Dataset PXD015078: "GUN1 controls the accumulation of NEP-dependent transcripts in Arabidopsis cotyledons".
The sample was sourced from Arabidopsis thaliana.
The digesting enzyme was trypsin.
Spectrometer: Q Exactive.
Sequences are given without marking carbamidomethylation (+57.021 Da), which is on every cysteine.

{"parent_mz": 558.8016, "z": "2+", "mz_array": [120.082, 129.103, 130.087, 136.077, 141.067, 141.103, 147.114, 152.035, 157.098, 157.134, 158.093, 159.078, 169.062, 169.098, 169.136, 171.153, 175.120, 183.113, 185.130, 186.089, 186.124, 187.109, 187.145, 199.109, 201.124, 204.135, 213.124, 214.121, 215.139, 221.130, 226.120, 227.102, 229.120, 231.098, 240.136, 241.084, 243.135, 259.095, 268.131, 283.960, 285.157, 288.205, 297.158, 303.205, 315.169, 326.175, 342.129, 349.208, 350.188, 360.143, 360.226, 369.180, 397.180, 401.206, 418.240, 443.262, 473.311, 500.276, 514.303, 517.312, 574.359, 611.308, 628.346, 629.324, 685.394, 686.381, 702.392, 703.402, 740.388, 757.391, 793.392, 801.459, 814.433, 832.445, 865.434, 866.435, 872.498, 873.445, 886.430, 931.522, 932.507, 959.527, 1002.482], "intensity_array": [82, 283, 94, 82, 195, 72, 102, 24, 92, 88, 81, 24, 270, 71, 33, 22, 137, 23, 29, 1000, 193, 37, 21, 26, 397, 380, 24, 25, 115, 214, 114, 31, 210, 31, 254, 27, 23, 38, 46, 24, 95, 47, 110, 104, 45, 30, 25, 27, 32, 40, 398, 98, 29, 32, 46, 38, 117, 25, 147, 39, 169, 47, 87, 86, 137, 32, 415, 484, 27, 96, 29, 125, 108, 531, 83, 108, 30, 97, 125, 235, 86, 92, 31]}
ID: ANVEETIGVGK
Match probability: 99%
PTMs: none | Chemical formula: C47H81N13O18 | Monoisotopic mass: 1115.5823 Da | Precursor mass error: +5.7 ppm | Intensity explained: 61% | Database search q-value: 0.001 | Neutral mass: 1115.589 Da | Termini: one end was not made by the enzyme
Peak annotations:
| m/z | ion |
|---|---|
| 129.103 | y1-18 |
| 130.087 | y1-17 |
| 147.114 | y1 |
| 157.098 | int. GV |
| 158.093 | a2 |
| 169.062 | b2-17 |
| 186.089 | b2 |
| 186.124 | y2-18 |
| 187.109 | y2-17 |
| 187.145 | int. TI-28 |
| 201.124 | int. VE-28 |
| 204.135 | y2 |
| 214.121 | int. NV |
| 215.139 | int. TI |
| 229.120 | int. VE |
| 231.098 | int. ET |
| 241.084 | int. EE-18 |
| 259.095 | int. EE |
| 268.131 | b3-17 |
| 285.157 | b3 |
| 303.205 | y3 |
| 342.129 | int. EET-18 |
| 360.143 | int. EET |
| 360.226 | y4 |
| 401.206 | int. ETIG |
| 473.311 | y5 |
| 574.359 | y6 |
| 685.394 | y7-18 |
| 686.381 | y7-17 |
| 703.402 | y7 |
| 814.433 | y8-18 |
| 832.445 | y8 |
| 931.522 | y9 |